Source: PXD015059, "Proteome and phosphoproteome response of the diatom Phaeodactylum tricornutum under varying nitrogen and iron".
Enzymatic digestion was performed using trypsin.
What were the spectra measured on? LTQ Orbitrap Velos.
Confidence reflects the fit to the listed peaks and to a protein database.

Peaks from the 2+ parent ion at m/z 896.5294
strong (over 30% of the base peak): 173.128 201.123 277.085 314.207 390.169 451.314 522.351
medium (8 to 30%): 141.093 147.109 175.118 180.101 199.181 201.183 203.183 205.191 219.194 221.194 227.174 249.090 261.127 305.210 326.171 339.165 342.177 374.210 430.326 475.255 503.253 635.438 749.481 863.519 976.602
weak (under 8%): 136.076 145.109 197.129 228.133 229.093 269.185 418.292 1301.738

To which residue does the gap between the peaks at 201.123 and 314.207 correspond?
The step is 113.084; leucine or isoleucine (L/I) has residue mass 113.084 and matches it.

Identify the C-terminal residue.
Lysine, i.e. K.

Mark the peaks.
201.12 is b2 | 173.13 is a2 | 390.17 is internal IM(ox)E | 314.21 is b3 | 522.35 is y2 | 451.31 is y1 | 277.09 is internal M(ox)E | 863.52 is y5 | 503.25 is internal LIM(ox)E | 374.21 is internal LIM(ox) | 199.18 is internal LI-CO | 261.13 is internal IM(ox) | 342.18 is internal INN | 635.44 is y3 | 305.21 is intact tag | 976.60 is y6 | 749.48 is y4 | 227.17 is internal LI | 249.09 is internal M(ox)E-CO | 229.09 is internal NN | 228.13 is internal IN

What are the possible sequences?
TVLIM(ox)ELINNIAK(itraq8)
Confidence: very high, 99%